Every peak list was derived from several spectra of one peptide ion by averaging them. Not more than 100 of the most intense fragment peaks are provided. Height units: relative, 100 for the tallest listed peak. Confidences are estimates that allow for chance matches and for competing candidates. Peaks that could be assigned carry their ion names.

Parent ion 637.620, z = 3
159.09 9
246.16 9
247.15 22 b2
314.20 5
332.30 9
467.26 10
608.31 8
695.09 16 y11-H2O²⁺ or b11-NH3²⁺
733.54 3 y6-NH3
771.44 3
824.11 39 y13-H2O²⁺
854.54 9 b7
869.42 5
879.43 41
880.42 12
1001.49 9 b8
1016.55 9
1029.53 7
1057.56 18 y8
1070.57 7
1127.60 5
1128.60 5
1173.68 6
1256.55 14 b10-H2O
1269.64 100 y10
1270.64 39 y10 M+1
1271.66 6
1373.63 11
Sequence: FVEEHPDFC[Carbamidomethyl]IMDPFK
Posterior probability: 0.90
Modifications: carbamidomethylation on C9; Elemental formula: C88H123N19O25S2; Monoisotopic mass: 1909.8379 Da; Backbone bonds with an ion: 4 of 14

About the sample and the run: Species sampled: Zea mays. Spectra were acquired by HCD fragmentation. Fragment tolerance: 0.5 m/z.